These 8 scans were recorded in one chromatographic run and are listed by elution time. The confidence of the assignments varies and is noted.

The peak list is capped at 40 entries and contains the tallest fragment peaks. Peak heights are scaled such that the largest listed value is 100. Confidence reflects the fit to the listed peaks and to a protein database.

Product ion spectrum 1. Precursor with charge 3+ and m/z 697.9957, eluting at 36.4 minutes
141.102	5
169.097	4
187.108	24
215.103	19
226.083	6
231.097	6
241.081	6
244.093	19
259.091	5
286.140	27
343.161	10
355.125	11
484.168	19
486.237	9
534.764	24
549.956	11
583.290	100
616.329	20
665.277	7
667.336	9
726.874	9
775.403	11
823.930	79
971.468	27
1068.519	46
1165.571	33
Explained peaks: {"141.10": "AP-CO internal", "169.10": "AP internal", "187.11": "VS internal", "226.08": "EN-H2O internal", "231.10": "a2", "241.08": "b2-H2O", "244.09": "EN internal", "259.09": "b2", "343.16": "NEV internal", "355.13": "b3-H2O", "484.17": "b4-H2O", "486.24": "y8^2+", "534.76": "y9^2+", "583.29": "y10^2+", "616.33": "y5", "665.28": "PPEEPN(deam) internal", "667.34": "y12^2+", "971.47": "y8", "1068.52": "y9", "1165.57": "y10"}
Putative peptide: EENEVSAPAPPPEEPN(deam)KEK
Certainty: 85%
Close rivals: another sequence or form, 15%
Precursor mass error: +0.4 ppm
Cleavages seen: 6 of 18
From protein: Myosin-binding protein C, slow-type (Mybpc1, Q6P6L5)
Residues the ladder does not order: N3-A7, P8-A9, P12-E14, P15-K19

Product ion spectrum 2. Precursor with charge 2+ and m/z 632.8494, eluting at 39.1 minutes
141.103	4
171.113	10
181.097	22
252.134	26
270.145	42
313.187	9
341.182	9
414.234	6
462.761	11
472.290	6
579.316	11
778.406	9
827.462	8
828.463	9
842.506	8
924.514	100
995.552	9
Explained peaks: {"171.11": "a2", "181.10": "b2-H2O", "252.13": "b3-H2O", "270.15": "b3", "313.19": "a4", "341.18": "b4", "414.23": "y9^2+", "462.76": "y10^2+", "579.32": "PPLAEA internal", "827.46": "y9", "828.46": "y9 isotope", "924.51": "y10", "995.55": "y11"}
Putative peptide: PTAAPPLAEAGAAK
Certainty: 35%
Close rivals: another sequence or form, 65%

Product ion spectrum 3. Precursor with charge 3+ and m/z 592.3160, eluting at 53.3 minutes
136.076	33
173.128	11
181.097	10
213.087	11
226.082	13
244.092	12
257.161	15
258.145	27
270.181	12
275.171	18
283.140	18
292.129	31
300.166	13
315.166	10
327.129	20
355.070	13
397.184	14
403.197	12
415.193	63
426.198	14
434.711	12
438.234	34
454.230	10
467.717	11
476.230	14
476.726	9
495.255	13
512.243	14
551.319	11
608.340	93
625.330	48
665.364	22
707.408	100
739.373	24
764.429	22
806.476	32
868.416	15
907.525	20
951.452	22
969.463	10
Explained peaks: {"136.08": "Imm-Y", "213.09": "DP internal", "226.08": "NE-H2O internal", "244.09": "NE internal", "257.16": "y2-H2O", "258.15": "y2-NH3", "270.18": "VGL internal", "275.17": "y2", "283.14": "b2-NH3", "292.13": "YQ internal", "300.17": "b2", "397.18": "b3-H2O", "415.19": "b3", "426.20": "b7-NH3^2+", "434.71": "b7^2+", "438.23": "y3", "454.23": "PLNE internal", "476.23": "b8-H2O^2+", "476.73": "b8-NH3^2+", "512.24": "b4", "551.32": "y4", "608.34": "y5", "625.33": "b5", "707.41": "y6", "739.37": "b6", "806.48": "y7", "868.42": "b7", "907.53": "y8", "951.45": "b8-H2O", "969.46": "b8"}
Putative peptide: (cam)-NKDPLNETVVGLYQK
Certainty: 65%
Close rivals: NK(cam)DPLNETVVGLYQK, 5%; another sequence or form, 30%
The doubt is over which residue is modified.

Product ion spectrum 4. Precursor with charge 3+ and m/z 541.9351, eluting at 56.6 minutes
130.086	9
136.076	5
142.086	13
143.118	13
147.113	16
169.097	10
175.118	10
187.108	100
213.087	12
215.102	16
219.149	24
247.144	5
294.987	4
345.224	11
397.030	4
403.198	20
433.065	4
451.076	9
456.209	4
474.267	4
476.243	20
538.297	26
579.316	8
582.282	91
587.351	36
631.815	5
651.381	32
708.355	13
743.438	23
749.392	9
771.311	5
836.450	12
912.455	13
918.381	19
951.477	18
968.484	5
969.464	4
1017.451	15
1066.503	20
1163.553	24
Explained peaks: {"130.09": "y1-NH3", "147.11": "y1", "187.11": "a2", "213.09": "PD internal", "215.10": "b2", "219.15": "VF-CO internal", "247.14": "VF internal", "456.21": "PDDK internal", "476.24": "y7^2+", "579.32": "y4", "582.28": "y9^2+", "631.82": "y10^2+", "708.36": "y5", "771.31": "PDDKEE(cam) internal", "836.45": "y6", "951.48": "y7", "1066.50": "y8", "1163.55": "y9"}
Putative peptide: DVFVPDDKEE(cam)FVK
Certainty: 65%
Close rivals: another sequence or form, 35%

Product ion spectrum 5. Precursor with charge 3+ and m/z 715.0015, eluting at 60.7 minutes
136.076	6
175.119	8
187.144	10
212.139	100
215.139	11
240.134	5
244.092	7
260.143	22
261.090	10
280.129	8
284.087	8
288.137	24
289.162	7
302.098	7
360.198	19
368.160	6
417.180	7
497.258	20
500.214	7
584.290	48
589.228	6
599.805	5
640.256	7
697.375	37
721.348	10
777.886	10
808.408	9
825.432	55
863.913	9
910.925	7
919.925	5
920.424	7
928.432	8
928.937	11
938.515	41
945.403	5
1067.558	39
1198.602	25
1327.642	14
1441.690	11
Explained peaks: {"175.12": "y1", "244.09": "NE internal", "260.14": "a2", "261.09": "ME internal", "284.09": "EGD-H2O internal", "288.14": "b2", "289.16": "y2", "302.10": "EGD internal", "360.20": "y3", "417.18": "b3", "497.26": "y4", "584.29": "y5", "589.23": "b5", "599.81": "y10^2+", "697.38": "y6", "721.35": "y12^2+", "777.89": "y13^2+", "808.41": "y7-NH3", "825.43": "y7", "863.91": "y15^2+", "919.93": "y16-NH3^2+", "920.42": "y16-NH3^2+ isotope", "928.43": "y16^2+", "928.94": "y16^2+ isotope", "938.52": "y8", "945.40": "b8", "1067.56": "y9", "1198.60": "y10", "1327.64": "y11", "1441.69": "y12"}
Putative peptide: K(fo)MEGDLNEMEIQLSHANR
Certainty: 50%
Close rivals: (fo)-KMEGDLNEMEIQLSHANR, 35%
The doubt is over which residue is modified.

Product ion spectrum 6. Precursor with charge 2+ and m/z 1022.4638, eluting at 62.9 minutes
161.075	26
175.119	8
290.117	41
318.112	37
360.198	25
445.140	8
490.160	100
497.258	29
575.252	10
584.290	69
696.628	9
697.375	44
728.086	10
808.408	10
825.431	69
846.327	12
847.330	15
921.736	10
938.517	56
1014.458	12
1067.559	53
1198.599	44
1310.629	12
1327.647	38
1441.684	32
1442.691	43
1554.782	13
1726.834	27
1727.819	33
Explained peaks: {"161.08": "a1", "175.12": "y1", "290.12": "a2", "318.11": "b2", "360.20": "y3", "490.16": "b4", "497.26": "y4", "584.29": "y5", "697.38": "y6", "808.41": "y7-NH3", "825.43": "y7", "846.33": "b7", "938.52": "y8", "1067.56": "y9", "1198.60": "y10", "1327.65": "y11", "1441.68": "y12", "1442.69": "y12 isotope", "1554.78": "y13"}
Putative peptide: (cam)-MEGDLNEMEIQLSHANR
Certainty: 60%
Close rivals: ME(cam)GDLNEMEIQLSHANR, 5%; M(cam)EGDLNEMEIQLSHANR, 5%; another sequence or form, 30%
The doubt is over which residue is modified.

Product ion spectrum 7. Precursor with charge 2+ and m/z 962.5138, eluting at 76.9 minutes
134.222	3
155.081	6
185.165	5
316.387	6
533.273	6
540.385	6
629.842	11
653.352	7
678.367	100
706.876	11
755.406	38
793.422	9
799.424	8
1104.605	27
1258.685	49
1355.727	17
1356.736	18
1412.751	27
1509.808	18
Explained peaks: {"155.08": "PG internal", "185.17": "a2", "629.84": "y11^2+", "678.37": "y12^2+", "706.88": "y13^2+", "755.41": "y14^2+", "793.42": "y6", "1104.61": "y9", "1258.69": "y11", "1355.73": "y12", "1356.74": "y12 isotope", "1412.75": "y13", "1509.81": "y14"}
Putative peptide: VLDSPGPPGPITFK(fo)DVTR
Certainty: 40%
Close rivals: another sequence or form, 60%

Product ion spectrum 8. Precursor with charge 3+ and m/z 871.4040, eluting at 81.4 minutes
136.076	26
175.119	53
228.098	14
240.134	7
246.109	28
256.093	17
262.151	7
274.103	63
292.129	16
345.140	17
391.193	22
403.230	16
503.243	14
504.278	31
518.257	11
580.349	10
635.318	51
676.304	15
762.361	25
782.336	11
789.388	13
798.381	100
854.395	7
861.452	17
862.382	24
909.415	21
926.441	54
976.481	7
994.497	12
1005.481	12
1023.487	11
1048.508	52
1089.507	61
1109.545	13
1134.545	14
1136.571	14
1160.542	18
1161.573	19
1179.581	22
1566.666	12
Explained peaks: {"136.08": "Imm-Y", "175.12": "y1", "246.11": "a2", "256.09": "b2-H2O", "274.10": "b2", "292.13": "YQ internal", "345.14": "b3", "391.19": "y3", "503.24": "b9-H2O^2+", "504.28": "y4", "635.32": "y5", "676.30": "b6", "762.36": "b14^2+", "789.39": "b7", "798.38": "y6", "909.42": "y7-NH3", "926.44": "y7", "1005.48": "b9-H2O", "1023.49": "b9", "1089.51": "y8", "1134.55": "y19^2+", "1136.57": "b10", "1160.54": "y9"}
Putative peptide: (cam)-SEAPPHIFSISDNAYQYMLTDR
Certainty: 65%
Close rivals: SE(cam)APPHIFSISDNAYQYMLTDR, 5%; another sequence or form, 30%
The doubt is over which residue is modified.

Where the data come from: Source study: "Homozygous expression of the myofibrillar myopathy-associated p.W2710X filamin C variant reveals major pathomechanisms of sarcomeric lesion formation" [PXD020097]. Sample species: Mus musculus. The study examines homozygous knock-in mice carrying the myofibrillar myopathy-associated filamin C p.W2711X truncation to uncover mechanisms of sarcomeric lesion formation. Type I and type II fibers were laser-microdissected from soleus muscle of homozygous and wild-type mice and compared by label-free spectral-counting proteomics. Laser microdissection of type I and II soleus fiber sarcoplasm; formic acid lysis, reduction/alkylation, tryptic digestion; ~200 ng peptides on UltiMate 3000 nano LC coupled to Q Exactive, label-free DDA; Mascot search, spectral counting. Sample conditions: material: soleus muscle fiber sarcoplasm, laser-microdissected; extract: tryptic digest. Proteolysis was carried out with trypsin. Source instrument: Q Exactive.